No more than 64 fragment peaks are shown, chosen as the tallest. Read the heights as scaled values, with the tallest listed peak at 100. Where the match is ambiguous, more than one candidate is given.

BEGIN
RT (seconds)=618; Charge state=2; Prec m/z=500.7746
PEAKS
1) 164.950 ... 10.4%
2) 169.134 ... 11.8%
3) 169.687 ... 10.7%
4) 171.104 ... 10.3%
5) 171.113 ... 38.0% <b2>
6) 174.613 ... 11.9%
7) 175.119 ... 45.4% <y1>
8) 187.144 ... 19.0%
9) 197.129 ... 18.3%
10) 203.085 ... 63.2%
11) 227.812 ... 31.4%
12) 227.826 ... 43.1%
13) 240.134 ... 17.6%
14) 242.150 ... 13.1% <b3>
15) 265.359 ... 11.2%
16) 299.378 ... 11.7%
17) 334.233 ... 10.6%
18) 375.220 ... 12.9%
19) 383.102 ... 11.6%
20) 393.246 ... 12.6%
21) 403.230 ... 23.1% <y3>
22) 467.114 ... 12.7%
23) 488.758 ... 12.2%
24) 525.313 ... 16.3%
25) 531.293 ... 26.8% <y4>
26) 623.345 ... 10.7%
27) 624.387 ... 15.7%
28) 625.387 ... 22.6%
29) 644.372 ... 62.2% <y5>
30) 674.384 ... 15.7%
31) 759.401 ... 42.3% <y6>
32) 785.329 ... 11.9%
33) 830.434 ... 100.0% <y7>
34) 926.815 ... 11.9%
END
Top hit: GIADIQLDR
ID confidence: 99%
Other possibilities: none found
Mods: none | Error: -0.3 ppm | Matched intensity: 44% | Precursor neutral mass: 999.535 Da

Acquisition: Enzyme used for proteolysis: trypsin. Run on Orbitrap Exploris 240.